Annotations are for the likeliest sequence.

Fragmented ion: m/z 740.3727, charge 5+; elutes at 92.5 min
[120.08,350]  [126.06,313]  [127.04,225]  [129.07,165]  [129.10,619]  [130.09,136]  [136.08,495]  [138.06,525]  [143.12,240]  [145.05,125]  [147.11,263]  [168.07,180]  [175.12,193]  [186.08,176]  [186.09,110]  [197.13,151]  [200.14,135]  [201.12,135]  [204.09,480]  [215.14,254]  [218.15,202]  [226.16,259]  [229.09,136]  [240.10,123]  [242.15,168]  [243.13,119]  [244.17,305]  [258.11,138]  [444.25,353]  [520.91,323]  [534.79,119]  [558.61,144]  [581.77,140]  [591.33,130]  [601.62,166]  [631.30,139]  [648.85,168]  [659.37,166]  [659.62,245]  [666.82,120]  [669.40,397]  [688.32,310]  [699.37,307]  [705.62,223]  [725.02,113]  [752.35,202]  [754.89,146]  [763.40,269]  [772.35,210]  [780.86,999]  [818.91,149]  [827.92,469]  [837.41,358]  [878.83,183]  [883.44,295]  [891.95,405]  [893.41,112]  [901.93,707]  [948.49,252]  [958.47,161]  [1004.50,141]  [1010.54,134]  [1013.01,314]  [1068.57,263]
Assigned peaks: b15++ 780.86, b17++ 901.93, y1-H2O 129.10, y15++ 827.92, y16++ 891.95, y6 669.40, b16++ 837.41, y4 444.25, b15+++ 520.91, y18++ 1013.01, b13++ 688.32, y13++ 699.37, y16-NH3++ 883.44, y14++ 763.40, y1 147.11, y10 1068.57, internal-PK 226.16, internal-IE-CO 215.14, y17++ 948.49, b15-NH3++ 772.35, y2 218.15, b14++ 752.35, internal-LQ 242.15, y12++ 648.85, b17+++ 601.62, b18++ 958.47, y15-H2O++ 818.91, y14-NH3++ 754.89, b16+++ 558.61, y18-NH3++ 1004.50, b11++ 581.77, b12++ 631.30, internal-QE 258.11, b2 229.09, y1-NH3 130.09, y2-NH3 201.12, y2-H2O 200.14, y11++ 591.33, internal-QE-H2O 240.10, y10++ 534.79, internal-IE 243.13, b20+++ 725.02, b17-NH3++ 893.41, internal-QG 186.09
Call: NNPKPEHSNGSVNQGIELQEQTDLGDVQPKPEAK [almost certain]
From protein: V-type proton ATPase subunit a (A0A8R1WN65); Residues: 667-700; Observed mass: 3696.827 Da; Residues whose order the peaks leave open: P3-S11, G25-Q28, P29-K30, P31-E32

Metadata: Species of origin: Bombyx mori. The study characterises the N-glycome and N-glycoproteome of the silkworm Bombyx mori larvae and pupae, including virus-susceptible and virus-resistant strains, and finds glucuronylated and phosphorylcholine-modified glycans. The deposited run is a HILIC-enriched tryptic glycopeptide sample used to identify which proteins carry these glycans. Silkworm proteins, HILIC-enriched and trypsin-digested in solution (or gel bands in-gel digested), run on an Ultimate 3000 nano-HPLC with PepMap precolumn and a Q Exactive HF by LC-MS/MS. Recorded for this sample: extract: HILIC glycopeptide enrichment, trypsin in-solution digest. Proteins were digested with trypsin. For these measurements the instrument was Q Exactive HF and fragmentation was done by HCD.